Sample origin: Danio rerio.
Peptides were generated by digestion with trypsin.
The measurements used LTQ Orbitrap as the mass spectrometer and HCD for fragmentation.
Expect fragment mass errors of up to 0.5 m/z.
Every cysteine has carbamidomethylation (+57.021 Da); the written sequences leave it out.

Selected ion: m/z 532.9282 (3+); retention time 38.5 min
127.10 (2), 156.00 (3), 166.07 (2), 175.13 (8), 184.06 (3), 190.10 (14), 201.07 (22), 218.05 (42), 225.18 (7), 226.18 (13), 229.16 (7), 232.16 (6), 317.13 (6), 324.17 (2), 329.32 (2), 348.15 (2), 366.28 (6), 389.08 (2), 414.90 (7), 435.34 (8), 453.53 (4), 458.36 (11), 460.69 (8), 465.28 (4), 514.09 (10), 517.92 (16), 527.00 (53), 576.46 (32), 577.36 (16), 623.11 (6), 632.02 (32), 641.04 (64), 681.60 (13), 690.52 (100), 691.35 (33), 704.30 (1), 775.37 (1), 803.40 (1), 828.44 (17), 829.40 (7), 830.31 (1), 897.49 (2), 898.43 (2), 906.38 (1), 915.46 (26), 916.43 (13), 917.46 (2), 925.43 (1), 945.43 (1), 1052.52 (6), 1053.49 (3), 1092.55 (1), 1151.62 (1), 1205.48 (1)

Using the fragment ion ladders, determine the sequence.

Precursor m/z = 532.9282, charge = 3+, neutral mass = 1595.763 Da.

y-ion series, C-terminus onward, starting at 19.018 (water plus a proton):
y1 175.13: +156.11 = R
y3 435.34: +260.21 = a mass that would fit E + M, or F + L/I, or L/I + M(+15.99), or P + Y
y5 577.36: +142.02 = a gap consistent with A + A
y6 691.35: +113.99 = N
y7 828.44: +137.09 = H
y8 915.46: +87.02 = S
y9 1052.52: +137.06 = H
y10 1151.62: +99.10 = V
From the last y ion to the whole peptide (MH+): 445.15 = an unassigned stretch

b fragments, read from the N-terminus, starting with one proton (1.007):
b2 218.05: +217.04 = a mass that would fit C(+57.02) + G
b3 317.13: +99.08 = V
b(n) 906.38: +589.25 = an unassigned stretch

The complement of y 1151.62 lies 129.03 from b 317.13: E

Together the steps give (217.04 Da)VEVHSHN(142.02 Da)(260.21 Da)R, with each open stretch written as its mass.

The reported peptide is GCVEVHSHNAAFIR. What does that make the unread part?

GC(+57.02) weighs 217.052, for the gap of 217.04.
AA weighs 142.074, for the gap of 142.02.
FI weighs 260.152, for the gap of 260.21.
Its calculated mass is 1595.763 Da, and the precursor gives 1595.763.

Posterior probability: 99%
Marked peaks:
y(1)	175.13
a(2)	190.10
b(2)-NH3	201.07
b(2)	218.05
b(3)	317.13
y(7)++	414.90
y(3)	435.34
y(8)++	458.36
y(12)+++	460.69
y(13)+++	514.09
y(9)-H2O++	517.92
y(10)++	576.46
y(5)	577.36
y(11)-H2O++	632.02
y(11)++	641.04
y(12)-H2O++	681.60
y(12)++	690.52
y(6)	691.35
y(7)	828.44
y(7) isotope	829.40
b(8)	906.38
y(8)	915.46
y(8) isotope	916.43
y(9)	1052.52
y(9) isotope	1053.49
y(10)	1151.62